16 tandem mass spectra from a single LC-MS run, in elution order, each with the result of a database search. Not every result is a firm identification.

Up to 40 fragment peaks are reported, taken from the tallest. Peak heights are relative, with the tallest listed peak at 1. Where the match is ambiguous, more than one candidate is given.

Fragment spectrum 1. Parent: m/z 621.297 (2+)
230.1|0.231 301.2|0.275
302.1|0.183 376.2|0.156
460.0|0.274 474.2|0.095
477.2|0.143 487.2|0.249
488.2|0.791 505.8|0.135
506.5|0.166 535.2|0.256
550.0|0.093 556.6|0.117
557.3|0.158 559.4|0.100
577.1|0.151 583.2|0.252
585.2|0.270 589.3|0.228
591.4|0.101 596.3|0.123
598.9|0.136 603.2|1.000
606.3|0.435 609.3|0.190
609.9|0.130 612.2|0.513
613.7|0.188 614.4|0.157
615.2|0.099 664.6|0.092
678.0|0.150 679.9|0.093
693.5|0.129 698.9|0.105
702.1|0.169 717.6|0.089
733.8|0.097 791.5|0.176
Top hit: none found

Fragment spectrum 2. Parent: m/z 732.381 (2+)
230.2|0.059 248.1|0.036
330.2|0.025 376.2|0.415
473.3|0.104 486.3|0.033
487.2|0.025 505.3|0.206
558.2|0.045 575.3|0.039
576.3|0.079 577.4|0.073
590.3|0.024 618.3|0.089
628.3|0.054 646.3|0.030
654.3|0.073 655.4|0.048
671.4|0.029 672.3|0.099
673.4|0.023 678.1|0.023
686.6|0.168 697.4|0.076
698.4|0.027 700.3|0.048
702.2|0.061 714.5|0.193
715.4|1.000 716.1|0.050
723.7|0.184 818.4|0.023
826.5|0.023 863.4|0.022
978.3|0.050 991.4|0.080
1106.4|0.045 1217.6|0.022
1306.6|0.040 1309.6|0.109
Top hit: (tmt)-QQC(cam)GC(cam)QPK(tmt)
Reliability: 85%
Alternatives: other 15%
Ion assignments: 330.2 [a1], 376.2 [y1], 473.3 [y2], 486.3 [b2], 618.3 [a3], 628.3 [b3-H2O], 646.3 [b3], 818.4 [y5], 863.4 [b5], 978.3 [y6], 991.4 [b6], 1106.4 [y7]

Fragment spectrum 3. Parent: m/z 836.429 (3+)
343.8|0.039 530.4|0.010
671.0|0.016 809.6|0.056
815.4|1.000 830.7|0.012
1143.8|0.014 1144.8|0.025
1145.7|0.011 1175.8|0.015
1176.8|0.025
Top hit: (tmt)-GEQGFM(ox)GNTGPTGAVGDRGPK(tmt)
Reliability: 60%
Alternatives: other 40%
Ion assignments: 343.8 [y4^2+], 530.4 [y3]

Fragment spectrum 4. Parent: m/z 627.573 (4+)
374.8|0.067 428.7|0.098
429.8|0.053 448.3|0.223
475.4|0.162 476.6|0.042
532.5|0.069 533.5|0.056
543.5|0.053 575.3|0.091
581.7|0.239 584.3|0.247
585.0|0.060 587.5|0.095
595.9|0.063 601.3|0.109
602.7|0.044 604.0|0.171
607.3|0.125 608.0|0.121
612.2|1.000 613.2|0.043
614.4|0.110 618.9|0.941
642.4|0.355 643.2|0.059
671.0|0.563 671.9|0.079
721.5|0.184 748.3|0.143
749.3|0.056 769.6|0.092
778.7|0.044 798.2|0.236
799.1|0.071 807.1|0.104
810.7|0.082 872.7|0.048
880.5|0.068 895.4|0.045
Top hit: (tmt)-GEQGFM(ox)GNTGPTGAVGDRGPK(tmt)
Reliability: 90%
Ion assignments: 428.7 [y11^3+], 543.5 [y9^2+], 584.3 [b4-NH3 or b9^2+], 587.5 [y16^3+], 601.3 [b4], 604.0 [b10-H2O^2+], 642.4 [y11^2+], 671.0 [y12^2+], 721.5 [y13^2+], 748.3 [b5], 749.3 [b5 isotope], 769.6 [y14-H2O^2+], 778.7 [y14^2+], 798.2 [y15-H2O^2+], 807.1 [y15^2+], 880.5 [y16^2+], 895.4 [b6]

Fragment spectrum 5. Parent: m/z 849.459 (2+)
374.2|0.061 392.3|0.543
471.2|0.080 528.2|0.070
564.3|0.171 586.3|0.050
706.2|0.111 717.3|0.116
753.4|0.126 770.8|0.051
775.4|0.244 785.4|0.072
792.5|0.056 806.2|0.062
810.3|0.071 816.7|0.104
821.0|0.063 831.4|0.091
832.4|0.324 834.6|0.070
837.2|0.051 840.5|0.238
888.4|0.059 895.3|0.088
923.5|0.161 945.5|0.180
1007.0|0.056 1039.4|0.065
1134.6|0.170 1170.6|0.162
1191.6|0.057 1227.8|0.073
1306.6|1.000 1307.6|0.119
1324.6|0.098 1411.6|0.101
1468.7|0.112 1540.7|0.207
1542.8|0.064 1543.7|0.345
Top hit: no confident match

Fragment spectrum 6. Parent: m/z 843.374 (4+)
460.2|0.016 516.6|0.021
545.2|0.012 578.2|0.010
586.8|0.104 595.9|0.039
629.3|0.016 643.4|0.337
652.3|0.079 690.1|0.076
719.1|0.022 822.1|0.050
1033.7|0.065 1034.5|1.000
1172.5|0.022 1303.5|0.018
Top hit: (tmt)-SC(cam)AC(cam)NPLGTIPGGNPC(cam)DSETGHC(cam)YC(cam)K(tmt)
Reliability: 60%
Alternatives: other 40%
Ion assignments: 586.8 [b9-H2O^2+], 595.9 [b9^2+], 643.4 [b10-H2O^2+], 822.1 [b5], 1034.5 [y16^2+], 1172.5 [b9-H2O]

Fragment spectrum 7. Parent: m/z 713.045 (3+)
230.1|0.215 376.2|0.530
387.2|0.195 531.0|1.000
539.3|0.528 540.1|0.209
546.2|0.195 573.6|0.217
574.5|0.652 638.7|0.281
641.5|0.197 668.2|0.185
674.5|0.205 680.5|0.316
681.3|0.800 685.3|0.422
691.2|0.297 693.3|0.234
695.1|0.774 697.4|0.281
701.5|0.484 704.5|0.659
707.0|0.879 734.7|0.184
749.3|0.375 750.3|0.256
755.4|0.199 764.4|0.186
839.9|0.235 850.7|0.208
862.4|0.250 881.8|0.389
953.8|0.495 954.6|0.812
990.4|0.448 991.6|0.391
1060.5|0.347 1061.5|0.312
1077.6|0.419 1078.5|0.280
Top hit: (tmt)-FSEGVLQSPSQDQEK(tmt)
Reliability: 80%
Alternatives: other 20%
Ion assignments: 376.2 [y1], 531.0 [y7^2+], 539.3 [b8^2+], 574.5 [y8^2+], 638.7 [y9^2+], 695.1 [y10^2+], 707.0 [prec-H2O^3+], 749.3 [b5], 764.4 [y12-NH3^2+ or y12-H2O^2+], 862.4 [b6], 881.8 [b14^2+], 990.4 [b7], 1060.5 [y7], 1077.6 [b8], 1078.5 [b8 isotope]

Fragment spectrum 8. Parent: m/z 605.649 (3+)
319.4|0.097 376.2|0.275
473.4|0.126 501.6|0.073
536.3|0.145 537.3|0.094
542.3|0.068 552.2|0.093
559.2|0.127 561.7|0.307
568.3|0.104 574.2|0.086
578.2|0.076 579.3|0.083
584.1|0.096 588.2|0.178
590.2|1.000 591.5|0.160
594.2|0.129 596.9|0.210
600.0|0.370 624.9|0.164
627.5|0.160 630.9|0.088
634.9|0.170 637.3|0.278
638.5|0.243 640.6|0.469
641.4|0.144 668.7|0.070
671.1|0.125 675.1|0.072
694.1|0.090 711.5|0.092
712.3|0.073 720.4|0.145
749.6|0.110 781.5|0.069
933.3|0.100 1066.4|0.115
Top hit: (tmt)-GENSYGLDITC(cam)K(tmt)
Reliability: 50%
Alternatives: other 50%
Ion assignments: 319.4 [y3^2+], 376.2 [y1], 536.3 [y2], 590.2 [b9^2+], 637.3 [y3], 640.6 [b10^2+], 711.5 [b11-H2O^2+], 720.4 [b11^2+]

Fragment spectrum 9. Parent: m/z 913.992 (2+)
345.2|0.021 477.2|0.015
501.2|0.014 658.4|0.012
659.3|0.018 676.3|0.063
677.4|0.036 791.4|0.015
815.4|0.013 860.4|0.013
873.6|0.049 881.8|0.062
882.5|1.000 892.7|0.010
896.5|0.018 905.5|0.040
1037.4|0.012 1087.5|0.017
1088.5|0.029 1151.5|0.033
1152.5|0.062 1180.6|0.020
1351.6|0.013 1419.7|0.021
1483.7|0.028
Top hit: (tmt)-DGVM(ox)FQIDQATK(tmt)
Reliability: 90%
Ion assignments: 345.2 [b1], 477.2 [y2], 501.2 [b3], 658.4 [y4-H2O], 659.3 [y4-NH3], 676.3 [y4], 677.4 [y4 isotope], 791.4 [y5], 1151.5 [b8]

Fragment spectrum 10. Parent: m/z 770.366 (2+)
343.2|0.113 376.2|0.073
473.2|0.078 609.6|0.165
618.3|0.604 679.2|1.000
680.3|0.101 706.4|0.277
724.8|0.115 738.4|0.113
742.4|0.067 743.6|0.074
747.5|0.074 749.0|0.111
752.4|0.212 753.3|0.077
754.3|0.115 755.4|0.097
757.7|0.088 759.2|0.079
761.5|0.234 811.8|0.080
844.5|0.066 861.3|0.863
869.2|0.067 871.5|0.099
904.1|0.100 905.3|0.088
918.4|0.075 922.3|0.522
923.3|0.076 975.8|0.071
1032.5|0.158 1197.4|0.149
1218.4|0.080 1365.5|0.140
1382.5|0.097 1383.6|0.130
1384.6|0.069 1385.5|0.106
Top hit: (tmt)-IC(cam)DQDGNWFR
Reliability: 99%
Ion assignments: 343.2 [b1], 618.3 [b3], 679.2 [y5], 680.3 [y5 isotope], 761.5 [prec-H2O^2+], 861.3 [b5], 918.4 [b6], 922.3 [y7], 923.3 [y7 isotope], 1032.5 [b7], 1197.4 [y9], 1218.4 [b8], 1365.5 [b9]

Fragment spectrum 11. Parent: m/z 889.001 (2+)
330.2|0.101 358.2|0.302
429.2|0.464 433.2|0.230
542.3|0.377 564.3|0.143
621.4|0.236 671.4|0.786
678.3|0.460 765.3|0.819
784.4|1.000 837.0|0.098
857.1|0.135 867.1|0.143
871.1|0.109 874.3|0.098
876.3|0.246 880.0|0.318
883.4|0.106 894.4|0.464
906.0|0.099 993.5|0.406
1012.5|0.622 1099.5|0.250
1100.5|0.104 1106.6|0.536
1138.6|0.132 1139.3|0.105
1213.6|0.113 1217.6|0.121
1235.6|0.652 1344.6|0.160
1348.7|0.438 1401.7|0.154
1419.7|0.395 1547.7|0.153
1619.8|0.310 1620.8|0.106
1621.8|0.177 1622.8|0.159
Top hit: (tmt)-QAIELVESGGMGK(tmt)
Reliability: 99%
Ion assignments: 330.2 [a1], 358.2 [b1], 429.2 [b2], 433.2 [y2], 542.3 [b3], 564.3 [y3], 621.4 [y4], 671.4 [b4], 678.3 [y5], 765.3 [y6], 784.4 [b5], 876.3 [y7-H2O], 880.0 [prec-H2O^2+], 883.4 [b6], 894.4 [y7], 993.5 [y8], 1012.5 [b7], 1099.5 [b8], 1100.5 [b8 isotope], 1106.6 [y9], 1138.6 [b9-H2O], 1213.6 [b10], 1217.6 [y10-H2O], 1235.6 [y10], 1344.6 [b11], 1348.7 [y11], 1401.7 [b12], 1419.7 [y12]

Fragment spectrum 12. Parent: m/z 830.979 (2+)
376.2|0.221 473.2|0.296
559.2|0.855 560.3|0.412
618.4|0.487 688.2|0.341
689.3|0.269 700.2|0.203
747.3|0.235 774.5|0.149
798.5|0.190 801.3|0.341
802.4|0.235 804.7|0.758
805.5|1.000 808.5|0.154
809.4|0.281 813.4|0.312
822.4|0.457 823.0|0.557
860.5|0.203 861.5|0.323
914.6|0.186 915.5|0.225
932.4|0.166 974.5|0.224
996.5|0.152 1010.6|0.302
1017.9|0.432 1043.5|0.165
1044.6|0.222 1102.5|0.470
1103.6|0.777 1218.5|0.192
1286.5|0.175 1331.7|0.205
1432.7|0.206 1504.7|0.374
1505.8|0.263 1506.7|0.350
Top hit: (tmt)-TLDEILENQK(tmt)
Reliability: 85%
Alternatives: other 15%
Ion assignments: 376.2 [y1], 559.2 [b3], 560.3 [b3 isotope], 618.4 [y3], 688.2 [b4], 747.3 [y4], 801.3 [b5], 822.4 [prec-H2O^2+], 823.0 [prec-NH3^2+], 860.5 [y5], 914.6 [b6], 1043.5 [b7], 1102.5 [y7]

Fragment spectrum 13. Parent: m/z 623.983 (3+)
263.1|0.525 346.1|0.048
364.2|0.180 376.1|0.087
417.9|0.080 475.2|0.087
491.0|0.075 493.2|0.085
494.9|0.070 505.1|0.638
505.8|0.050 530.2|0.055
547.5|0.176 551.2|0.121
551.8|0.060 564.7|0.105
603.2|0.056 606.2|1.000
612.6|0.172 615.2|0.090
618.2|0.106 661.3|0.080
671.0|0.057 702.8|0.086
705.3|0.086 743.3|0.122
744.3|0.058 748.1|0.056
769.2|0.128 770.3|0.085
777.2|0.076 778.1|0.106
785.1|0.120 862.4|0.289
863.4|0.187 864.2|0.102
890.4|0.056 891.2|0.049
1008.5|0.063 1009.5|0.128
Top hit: none found

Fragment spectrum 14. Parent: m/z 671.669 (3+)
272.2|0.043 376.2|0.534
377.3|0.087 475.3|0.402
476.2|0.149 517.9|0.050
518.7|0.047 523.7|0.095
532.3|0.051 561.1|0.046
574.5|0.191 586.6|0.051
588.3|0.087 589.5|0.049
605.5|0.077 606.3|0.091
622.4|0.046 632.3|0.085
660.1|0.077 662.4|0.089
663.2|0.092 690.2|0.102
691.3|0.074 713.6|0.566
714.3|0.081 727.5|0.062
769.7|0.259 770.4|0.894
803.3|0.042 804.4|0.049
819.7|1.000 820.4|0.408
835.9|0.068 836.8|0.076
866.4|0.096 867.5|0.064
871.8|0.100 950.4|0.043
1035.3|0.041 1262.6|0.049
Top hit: (tmt)-VFGVEGSSAFLEC(cam)EPR
Reliability: 90%
Ion assignments: 272.2 [y2], 523.7 [b9-H2O^2+ or b9-NH3^2+], 532.3 [b9^2+], 561.1 [y4], 632.3 [b4], 662.4 [b11^2+], 690.2 [y5], 769.7 [y14^2+], 803.3 [y6], 871.8 [b14^2+], 950.4 [y7]

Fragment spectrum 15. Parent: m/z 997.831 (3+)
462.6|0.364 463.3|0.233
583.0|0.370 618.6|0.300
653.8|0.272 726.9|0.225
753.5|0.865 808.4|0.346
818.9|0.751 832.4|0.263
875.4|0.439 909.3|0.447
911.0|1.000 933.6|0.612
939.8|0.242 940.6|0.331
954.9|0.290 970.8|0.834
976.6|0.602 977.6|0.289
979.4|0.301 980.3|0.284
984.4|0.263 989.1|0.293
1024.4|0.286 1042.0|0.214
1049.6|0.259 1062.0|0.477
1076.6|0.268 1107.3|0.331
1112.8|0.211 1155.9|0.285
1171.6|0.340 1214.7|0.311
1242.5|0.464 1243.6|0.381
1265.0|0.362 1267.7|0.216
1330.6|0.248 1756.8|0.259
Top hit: (tmt)-DQLEAHIQAAQAMLAM(ox)DTDETSK(tmt)
Reliability: 99%
Ion assignments: 462.6 [b6^2+], 463.3 [y2], 583.0 [b8^2+], 618.6 [b9^2+], 653.8 [b10^2+], 753.5 [b12^2+], 808.4 [y5], 818.9 [b13^2+], 875.4 [b14^2+], 909.3 [y6], 911.0 [b15^2+], 984.4 [b16^2+], 1024.4 [y7], 1042.0 [b17^2+], 1171.6 [y8], 1214.7 [b20^2+], 1242.5 [y9], 1243.6 [y9 isotope], 1265.0 [b21^2+], 1756.8 [y14]

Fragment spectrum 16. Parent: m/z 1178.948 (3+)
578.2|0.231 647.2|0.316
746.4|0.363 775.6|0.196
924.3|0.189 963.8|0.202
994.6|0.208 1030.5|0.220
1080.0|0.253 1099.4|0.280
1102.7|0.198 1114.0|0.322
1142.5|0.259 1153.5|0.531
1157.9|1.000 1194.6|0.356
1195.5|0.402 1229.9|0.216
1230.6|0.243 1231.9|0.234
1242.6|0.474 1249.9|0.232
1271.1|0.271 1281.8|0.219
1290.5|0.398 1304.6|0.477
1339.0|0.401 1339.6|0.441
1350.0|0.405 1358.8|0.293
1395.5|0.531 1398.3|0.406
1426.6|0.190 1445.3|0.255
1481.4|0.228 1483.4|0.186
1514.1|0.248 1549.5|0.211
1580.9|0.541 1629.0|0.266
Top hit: (tmt)-QFAPIHAEAPEFM(ox)EM(ox)SVEQEILVTGIK(tmt)
Reliability: 90%
Ion assignments: 647.2 [y4], 746.4 [y5], 994.6 [b7], 1030.5 [b16-H2O^2+], 1080.0 [b17-H2O^2+], 1153.5 [b18^2+], 1194.6 [b9], 1229.9 [y9], 1271.1 [y20^2+], 1281.8 [b20^2+], 1339.0 [b21^2+], 1358.8 [y10], 1395.5 [b22^2+]

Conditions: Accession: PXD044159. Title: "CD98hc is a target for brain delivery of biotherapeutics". In terms of species, the sample is from Homo sapiens. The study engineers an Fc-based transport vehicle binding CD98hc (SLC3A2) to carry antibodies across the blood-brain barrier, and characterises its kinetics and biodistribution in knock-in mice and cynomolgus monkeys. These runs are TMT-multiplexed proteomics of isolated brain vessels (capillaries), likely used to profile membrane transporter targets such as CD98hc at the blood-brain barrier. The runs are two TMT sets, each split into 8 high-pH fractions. Brain capillaries lysed in DDM buffer, sonicated, reduced/alkylated, TCA-precipitated, LysC/trypsin digested, TMT 10-plex labelled, pooled, high-pH reversed-phase fractionated into 8 fractions; LC-MS2/MS3 on Orbitrap Fusion. Cleavage enzyme: trypsin. The instrument was Orbitrap Fusion, and the fragmentation method was CID. The fragment scans are low resolution (about ±0.5 m/z).